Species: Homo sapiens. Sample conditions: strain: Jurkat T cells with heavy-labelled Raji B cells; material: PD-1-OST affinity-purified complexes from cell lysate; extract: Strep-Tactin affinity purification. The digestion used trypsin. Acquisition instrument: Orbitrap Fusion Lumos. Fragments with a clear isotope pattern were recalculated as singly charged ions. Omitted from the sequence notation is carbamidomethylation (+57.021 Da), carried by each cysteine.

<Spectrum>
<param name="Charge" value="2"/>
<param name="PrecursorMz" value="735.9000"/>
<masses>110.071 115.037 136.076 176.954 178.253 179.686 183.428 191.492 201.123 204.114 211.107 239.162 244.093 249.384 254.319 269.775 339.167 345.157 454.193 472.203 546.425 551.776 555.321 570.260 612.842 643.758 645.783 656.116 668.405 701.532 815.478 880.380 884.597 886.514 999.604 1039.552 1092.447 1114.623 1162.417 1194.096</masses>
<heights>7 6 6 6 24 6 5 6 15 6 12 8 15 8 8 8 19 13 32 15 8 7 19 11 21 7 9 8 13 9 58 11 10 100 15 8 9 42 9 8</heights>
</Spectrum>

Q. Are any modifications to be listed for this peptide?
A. Yes: a heavy SILAC label on K13.

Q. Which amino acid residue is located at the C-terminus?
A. K (lysine).

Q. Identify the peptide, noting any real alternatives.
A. EVQDLAFLDVVSK(+8), high, 99%

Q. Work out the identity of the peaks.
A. 886.514: y8+ | 815.478: y7+ | 1114.623: y10+ | 454.193: b4-H2O+ | 612.842: y11-H2O++ | 339.167: b3-H2O+ | 555.321: y5+ | 201.123: a2+ | 999.604: y9+ | 244.093: internal QD | 472.203: b4+ | 668.405: y6+ | 211.107: b2-H2O+

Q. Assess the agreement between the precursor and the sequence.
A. Since the calculated m/z is 735.9001, the error works out to -0.2 ppm.

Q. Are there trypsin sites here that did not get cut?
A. It has none.

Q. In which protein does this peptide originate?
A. Rap1 GTPase-GDP dissociation stimulator 1 (RAP1GDS1, P52306), residues 571 to 583.